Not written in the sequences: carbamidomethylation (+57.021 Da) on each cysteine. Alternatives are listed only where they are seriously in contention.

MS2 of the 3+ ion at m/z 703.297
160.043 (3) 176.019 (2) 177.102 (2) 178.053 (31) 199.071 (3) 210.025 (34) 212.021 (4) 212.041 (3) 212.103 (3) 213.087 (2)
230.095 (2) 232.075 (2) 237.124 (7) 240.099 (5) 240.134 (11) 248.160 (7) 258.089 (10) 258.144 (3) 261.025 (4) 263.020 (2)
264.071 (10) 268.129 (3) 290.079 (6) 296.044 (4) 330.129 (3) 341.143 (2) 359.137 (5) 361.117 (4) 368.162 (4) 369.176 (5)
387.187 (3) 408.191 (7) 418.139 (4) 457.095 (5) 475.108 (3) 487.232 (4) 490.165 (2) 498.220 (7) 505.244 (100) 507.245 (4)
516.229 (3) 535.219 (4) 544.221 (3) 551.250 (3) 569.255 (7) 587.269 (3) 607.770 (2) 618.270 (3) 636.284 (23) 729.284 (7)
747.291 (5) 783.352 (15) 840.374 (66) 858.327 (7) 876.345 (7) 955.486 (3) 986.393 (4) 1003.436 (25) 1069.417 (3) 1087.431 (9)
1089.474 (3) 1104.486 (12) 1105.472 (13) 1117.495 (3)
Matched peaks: 230.095: int PC-CO, 232.075: int AC, 240.134: b2-H2O, 248.160: y2, 258.089: int PC, 258.144: b2, 290.079: int CE, 330.129: int EEA, 359.137: int PCT, 361.117: int EAC, 368.162: int YGF, 369.176: b3-H2O, 387.187: b3, 408.191: y3, 418.139: int CEQ, 487.232: y4-H2O, 498.220: b4-H2O, 505.244: y4, 516.229: b4, 544.221: b9-H2O++, 569.255: b5-H2O, 587.269: b5, 607.770: y10-H2O++, 618.270: y5-H2O, 636.284: y5, 729.284: b6-H2O, 747.291: b6, 783.352: y6, 840.374: y7, 858.327: b7-H2O, 876.345: b7, 986.393: b8-H2O, 1003.436: y8, 1087.431: b9-H2O, 1104.486: y9
Call: EKEEACEQTYGFMPCTK
Estimated probability: 0.99
Runners-up: n/a
Elemental formula: C88H134N22O32S3 | Calculated mass: 2106.8697 Da | Backbone bonds with an ion: 14 of 16 | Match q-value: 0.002

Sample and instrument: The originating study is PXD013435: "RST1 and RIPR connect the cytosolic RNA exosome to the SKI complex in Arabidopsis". Material from Arabidopsis thaliana was analysed. Protease for the digest: trypsin. The measurements were made on Q Exactive.